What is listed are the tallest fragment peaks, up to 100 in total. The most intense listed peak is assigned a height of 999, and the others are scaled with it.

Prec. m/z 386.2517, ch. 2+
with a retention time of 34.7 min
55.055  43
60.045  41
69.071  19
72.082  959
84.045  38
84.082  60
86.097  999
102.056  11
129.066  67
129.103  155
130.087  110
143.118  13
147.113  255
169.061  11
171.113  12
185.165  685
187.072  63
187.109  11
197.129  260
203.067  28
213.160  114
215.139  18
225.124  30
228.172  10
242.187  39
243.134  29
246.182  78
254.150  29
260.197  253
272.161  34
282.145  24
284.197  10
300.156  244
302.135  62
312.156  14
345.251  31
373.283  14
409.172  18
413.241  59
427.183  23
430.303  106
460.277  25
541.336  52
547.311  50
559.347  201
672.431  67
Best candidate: VIEGILK
Estimated probability: 99%
Modifications: none
Calculated monoisotopic mass: 770.4902 Da
Precursor mass error: -1.7 ppm
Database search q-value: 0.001
Organism: Gibberella zeae
Order not fixed by the main ion series: none
Peak identities:
Imm-V	72.08
Imm-E-H2O	84.05
Imm-K-NH3	84.08
Imm-L/I	86.10
Imm-E	102.06
y(1)-H2O	129.10
y(1)-NH3	130.09
int(GI-CO)	143.12
y(1)	147.11
int(EG-H2O)	169.06
int(GI)	171.11
a(2)	185.17
int(EG)	187.07
b(2)	213.16
int(IE-CO)	215.14
int(IE-H2O)	225.12
y(2)-H2O	242.19
int(IE)	243.13
y(2)	260.20
int(IEG-H2O)	282.15
int(GIL)	284.20
int(IEG)	300.16
y(3)	373.28
int(IEGI)	413.24
y(4)	430.30
y(5)-H2O	541.34
y(5)	559.35
y(6)	672.43

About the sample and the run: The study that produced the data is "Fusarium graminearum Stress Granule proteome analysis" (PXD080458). In terms of species, the sample is from Fusarium graminearum. Stress granule-enriched fraction separated by SDS-PAGE; bands excised and trypsin digested; EASY-nLC-1000 with PepMap C18, 90 min gradient; Q Exactive, positive mode, data-dependent top-10 HCD. Sample details: extract: stress granule-enriched fraction. Protease for the digest: trypsin. Instrument: Q Exactive.